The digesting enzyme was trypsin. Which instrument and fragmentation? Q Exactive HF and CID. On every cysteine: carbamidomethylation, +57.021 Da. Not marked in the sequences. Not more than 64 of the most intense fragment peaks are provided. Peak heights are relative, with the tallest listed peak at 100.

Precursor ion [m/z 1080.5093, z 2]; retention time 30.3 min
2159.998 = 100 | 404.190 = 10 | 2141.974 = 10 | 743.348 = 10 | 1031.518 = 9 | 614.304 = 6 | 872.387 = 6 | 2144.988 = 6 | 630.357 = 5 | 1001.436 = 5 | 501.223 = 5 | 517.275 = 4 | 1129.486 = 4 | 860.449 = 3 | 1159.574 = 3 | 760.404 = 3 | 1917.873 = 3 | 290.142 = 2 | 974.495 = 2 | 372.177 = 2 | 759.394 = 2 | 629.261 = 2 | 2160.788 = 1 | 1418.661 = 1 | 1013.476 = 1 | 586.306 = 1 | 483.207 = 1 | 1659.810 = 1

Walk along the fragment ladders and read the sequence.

Converting the precursor at m/z 1080.5093 (2+) to neutral mass gives 2159.004 Da.

From a start of water plus a proton (19.018), the y ions read from the C-terminal end:
y2 290.142: +271.124 = a gap consistent with D + R
y3 404.190: +114.048 = N
y4 517.275: +113.085 = L/I
y5 630.357: +113.082 = L/I
y6 759.394: +129.037 = E
y7 860.449: +101.055 = T
y8 974.495: +114.046 = N
y9 1031.518: +57.023 = G
y10 1159.574: +128.056 = Q
y ion 1917.873: +758.299 = residues left unassigned
Gap between the last y ion and the whole peptide (MH+): 242.14 = a gap consistent with E + L/I, or K + N

With a proton (1.007) as the starting point, the b ladder from the N-terminus reads:
b ion 372.177: +371.170 = residues left unassigned
b ion 501.223: +129.046 = E
b ion 614.304: +113.081 = L/I
b ion 743.348: +129.044 = E
b ion 872.387: +129.039 = E
b ion 1001.436: +129.049 = E
b ion 1129.486: +128.050 = Q

Between the cleavages of b 372.177 and y 1917.873, by the precursor mass: 129.03 = E

These singly charged ions give only part of the sequence: <242.14>EELEEEQGNTELLN<271.124>. Any L could be I.

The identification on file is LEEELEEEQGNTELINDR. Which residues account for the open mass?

Gap 242.14 -> LE (242.127)
Gap 271.124 -> DR (271.128)
Calculated mass 2158.987 Da; observed 2159.004 Da.

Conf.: almost certain
Assignments:
290.142: y2
372.177: b3
404.190: y3
483.207: b4-H2O
501.223: b4
517.275: y4
586.306: a5
614.304: b5
630.357: y5
743.348: b6
759.394: y6
860.449: y7
872.387: b7
974.495: y8
1001.436: b8
1031.518: y9
1129.486: b9
1159.574: y10
1659.810: y14
1917.873: y16
2159.998: precursor